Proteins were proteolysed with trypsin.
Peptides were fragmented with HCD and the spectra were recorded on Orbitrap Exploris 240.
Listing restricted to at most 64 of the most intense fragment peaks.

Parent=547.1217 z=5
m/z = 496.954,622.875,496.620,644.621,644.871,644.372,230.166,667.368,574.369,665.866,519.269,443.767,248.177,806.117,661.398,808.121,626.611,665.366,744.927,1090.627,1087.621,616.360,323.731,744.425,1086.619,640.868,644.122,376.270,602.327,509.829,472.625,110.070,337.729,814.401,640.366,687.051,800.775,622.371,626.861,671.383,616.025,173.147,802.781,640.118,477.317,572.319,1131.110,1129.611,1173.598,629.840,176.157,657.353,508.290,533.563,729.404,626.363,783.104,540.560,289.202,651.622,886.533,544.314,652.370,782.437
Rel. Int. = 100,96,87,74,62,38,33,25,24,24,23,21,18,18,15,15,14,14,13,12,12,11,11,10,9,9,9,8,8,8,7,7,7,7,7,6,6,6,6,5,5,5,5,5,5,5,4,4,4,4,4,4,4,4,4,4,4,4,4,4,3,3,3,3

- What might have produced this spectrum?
  [TMT6plex]-SK[TMT6plex]PDEK[TMT6plex]DPEK[TMT6plex]SPTK[TMT6plex]
Certainty: 0.99

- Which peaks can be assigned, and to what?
  230.17: intact tag
289.20: a1
337.73: b2^2
376.27: y1
443.77: b4^2
477.32: y2
496.62: b7^3
496.95: b7^3 13C
508.29: b5^2
509.83: y5^2
574.37: y3
602.33: DEK[TMT6plex] internal
616.03: y10^3
622.88: y7^2
644.37: y4-17
661.40: y4
671.38: y8-18^2
744.43: b7^2
744.93: b7^2 13C
814.40: PDEK[TMT6plex]D internal
886.53: b4

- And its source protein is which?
  HECT domain E3 ubiquitin protein ligase 4 (Hectd4, E9Q2E4), residues 3808 to 3821.

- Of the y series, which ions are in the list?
  y1, y2, y3, y4, y5, y7 and y10.

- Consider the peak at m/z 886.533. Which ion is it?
  The peak at m/z 886.533 is assigned to b4, which represents the first 4 residues (SKPD), charge 1+.

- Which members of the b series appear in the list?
  b2, b4, b5 and b7.